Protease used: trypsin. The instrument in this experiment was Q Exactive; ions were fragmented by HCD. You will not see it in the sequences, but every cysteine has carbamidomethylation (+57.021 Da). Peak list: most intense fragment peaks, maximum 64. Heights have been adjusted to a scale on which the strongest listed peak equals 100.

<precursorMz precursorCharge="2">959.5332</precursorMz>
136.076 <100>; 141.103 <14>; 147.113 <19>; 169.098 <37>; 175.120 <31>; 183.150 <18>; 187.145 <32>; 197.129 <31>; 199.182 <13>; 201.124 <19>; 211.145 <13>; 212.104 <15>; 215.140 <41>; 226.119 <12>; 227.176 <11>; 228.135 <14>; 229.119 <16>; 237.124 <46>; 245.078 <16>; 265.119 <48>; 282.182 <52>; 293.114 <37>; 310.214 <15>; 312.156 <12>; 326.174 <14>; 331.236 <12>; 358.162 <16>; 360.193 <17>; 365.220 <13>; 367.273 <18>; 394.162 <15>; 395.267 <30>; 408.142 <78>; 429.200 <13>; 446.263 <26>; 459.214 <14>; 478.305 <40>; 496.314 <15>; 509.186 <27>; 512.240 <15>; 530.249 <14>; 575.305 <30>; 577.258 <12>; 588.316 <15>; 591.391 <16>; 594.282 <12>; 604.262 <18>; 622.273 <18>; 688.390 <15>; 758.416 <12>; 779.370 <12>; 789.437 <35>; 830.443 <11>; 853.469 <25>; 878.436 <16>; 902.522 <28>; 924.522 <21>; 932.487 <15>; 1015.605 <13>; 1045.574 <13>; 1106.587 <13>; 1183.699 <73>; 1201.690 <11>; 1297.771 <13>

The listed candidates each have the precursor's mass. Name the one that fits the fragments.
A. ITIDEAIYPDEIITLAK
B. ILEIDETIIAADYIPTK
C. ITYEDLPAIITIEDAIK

ITYEDLPAIITIEDAIK, option C. Matched b and y ions by option: 4 for A, 2 for B and 11 for C.

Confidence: 0.99
Ion assignments:
- 136.076: Imm-Y
- 147.113: y1
- 187.145: a2
- 197.129: b2-H2O
- 215.140: b2
- 282.182: int LPA
- 326.174: int DLP
- 331.236: y3
- 358.162: int EDL
- 360.193: b3-H2O
- 394.162: int TYE
- 395.267: int LPAI
- 408.142: int YED
- 429.200: int IEDA
- 446.263: y4
- 459.214: int TIED
- 496.314: int PAIIT
- 509.186: int TYED
- 575.305: y5
- 594.282: a5
- 604.262: b5-H2O
- 622.273: b5
- 688.390: y6
- 789.437: y7
- 902.522: y8
- 1015.605: y9
- 1183.699: y11